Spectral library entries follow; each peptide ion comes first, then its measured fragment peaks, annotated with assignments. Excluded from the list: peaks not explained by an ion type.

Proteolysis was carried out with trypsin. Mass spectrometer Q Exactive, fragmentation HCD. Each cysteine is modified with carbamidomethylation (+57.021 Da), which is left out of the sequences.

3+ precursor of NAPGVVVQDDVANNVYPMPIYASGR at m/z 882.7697
183.149/6.20 "int(PI-CO)"
186.087/8.53 "b(2)+"
201.105/8.29 "int(PM-CO)"
211.144/4.41 "int(PI)"
229.092/3.51 "int(NN)"
229.102/5.13 "int(PM)"
233.128/2.93 "int(YP-CO)"
254.149/16.42 "int(PGV)"
261.123/3.82 "int(YP)"
283.139/4.10 "b(3)+"
300.130/3.54 "int(ANN)"
325.187/2.52 "int(APGV)"
328.161/3.22 "int(NNV)"
353.218/15.76 "int(PGVV)"
359.119/2.93 "int(QDD)"
374.207/3.16 "int(PIY)"
382.208/10.46 "y(7)++"
390.209/4.72 "y(4)+"
399.198/2.84 "int(VANN)"
422.203/4.58 "b(5)-NH3+"
439.230/7.63 "b(5)+"
452.286/7.26 "int(PGVVV)"
458.187/4.43 "int(VQDD)"
496.254/2.62 "y(9)++"
521.272/3.98 "b(6)-NH3+"
538.298/7.98 "b(6)+"
553.272/10.66 "y(5)+"
577.787/3.81 "y(10)++"
580.345/5.53 "int(PGVVVQ)"
637.366/5.69 "b(7)+"
666.355/2.93 "y(6)+"
763.409/38.11 "y(7)+"
894.449/7.42 "y(8)+"
991.502/100.00 "y(9)+"
995.477/4.11 "b(10)+"
1094.547/7.75 "b(11)+"
1154.565/44.85 "y(10)+"
1165.580/4.99 "b(12)+"
1253.631/4.31 "y(11)+"
1393.669/2.70 "b(14)+"
Match probability: 99%

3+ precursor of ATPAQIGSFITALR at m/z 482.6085
101.071/12.30 "immonium Q"
120.081/77.59 "immonium F"
141.102/11.56 "int(PA-CO)"
145.097/41.43 "a(2)+"
158.092/4.46 "y(1)-NH3+"
169.097/16.20 "int(PA)"
171.112/2.42 "int(IG)"
173.092/32.32 "b(2)+"
175.119/25.93 "y(1)+"
187.144/3.18 "int(IT-CO)"
197.128/4.66 "int(IT-H2O)"
200.103/6.22 "int(AQ)"
207.112/5.58 "int(SF-CO)"
215.139/3.43 "int(IT)"
230.647/3.41 "y(4)++"
235.107/3.32 "int(SF)"
242.149/2.82 "a(3)+"
268.165/2.49 "int(ITA-H2O)"
271.176/8.37 "y(2)-NH3+"
286.176/2.69 "int(ITA)"
288.202/9.66 "y(2)+"
297.155/53.47 "int(PAQ)"
359.239/24.90 "y(3)+"
410.239/7.07 "int(PAQI)"
443.260/3.58 "y(4)-NH3+"
451.230/3.52 "b(5)-H2O+"
460.287/100.00 "y(4)+"
467.261/5.13 "int(PAQIG)"
544.316/3.45 "y(10)-H2O++"
554.293/5.84 "int(PAQIGS)"
555.360/3.01 "y(5)-H2O+"
573.371/36.30 "y(5)+"
708.366/2.96 "b(8)-H2O+"
720.439/9.45 "y(6)+"
807.471/9.25 "y(7)+"
846.481/4.61 "y(8)-H2O+"
864.492/23.94 "y(8)+"
977.578/9.73 "y(9)+"
1088.611/2.35 "y(10)-NH3+"
1105.637/3.90 "y(10)+"
1176.672/3.38 "y(11)+"
Match probability: 99%

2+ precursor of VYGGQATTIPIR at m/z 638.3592
101.071/11.52 "immonium Q"
115.050/3.55 "int(GG)"
136.076/100.00 "immonium Y"
175.119/18.41 "y(1)+"
186.087/4.45 "int(GQ)"
187.144/4.75 "int(TI-CO)"
197.128/2.56 "int(TI-H2O)"
215.139/8.69 "int(TI)"
221.092/7.57 "int(YG)"
235.144/74.56 "a(2)+"
243.108/10.38 "int(GGQ)"
263.139/17.88 "b(2)+"
278.114/3.14 "int(YGG)"
314.146/4.28 "int(GGQA)"
320.160/4.55 "b(3)+"
368.229/9.25 "y(3)-NH3+"
385.255/38.96 "y(3)+"
406.171/4.98 "int(YGGQ)"
441.263/3.09 "y(8)-H2O++"
498.339/7.04 "y(4)+"
579.820/4.13 "y(11)-H2O++"
599.387/14.50 "y(5)+"
700.434/29.42 "y(6)+"
771.471/33.76 "y(7)+"
899.530/7.30 "y(8)+"
956.551/11.19 "y(9)+"
996.548/4.65 "y(10)-NH3+"
1013.573/74.66 "y(10)+"
1176.638/9.22 "y(11)+"
Match probability: 99%

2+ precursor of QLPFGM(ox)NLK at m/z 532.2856
84.045/10.14 "immonium Q-NH3"
84.081/11.71 "immonium K-NH3"
86.097/48.02 "immonium L/I"
101.071/8.34 "a(1)+"
120.081/8.28 "immonium F"
129.102/20.00 "y(1)-H2O+"
130.086/4.65 "y(1)-NH3+"
147.113/14.47 "y(1)+"
214.155/100.00 "a(2)+"
224.139/25.66 "b(2)-H2O+"
225.124/6.14 "b(2)-NH3+"
242.150/17.54 "b(2)+"
374.238/4.83 "y(3)+"
379.713/13.71 "y(7)-CH4SO++"
411.712/40.82 "y(7)++"
449.184/3.89 "int(PFGM(ox))"
514.298/11.47 "y(5)-CH4SO+"
563.230/4.43 "int(PFGM(ox)N)"
578.296/17.44 "y(5)+"
661.367/10.16 "y(6)-CH4SO+"
676.312/4.65 "int(PFGM(ox)NL)"
725.365/18.30 "y(6)+"
758.419/40.87 "y(7)-CH4SO+"
822.418/42.60 "y(7)+"
Match probability: 99%

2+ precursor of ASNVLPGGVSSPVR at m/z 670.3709
159.076/2.66 "b(2)+"
175.119/14.48 "y(1)+"
186.124/9.76 "int(NV-CO)"
202.082/4.53 "int(SN)"
214.118/4.83 "int(NV)"
255.108/5.40 "b(3)-H2O+"
273.119/30.49 "b(3)+"
301.150/6.48 "int(SNV)"
327.202/2.83 "int(NVL)"
344.192/25.07 "a(4)+"
354.213/2.84 "y(3)-NH3+"
372.187/26.78 "b(4)+"
428.237/5.19 "y(9)++"
457.276/3.63 "a(5)+"
468.245/3.14 "b(5)-NH3+"
485.273/5.22 "b(5)+"
545.304/2.70 "y(5)+"
758.413/5.16 "y(8)+"
837.451/2.56 "y(9)-H2O+"
838.442/4.20 "y(9)-NH3+"
855.466/100.00 "y(9)+"
968.551/14.06 "y(10)+"
Match probability: 99%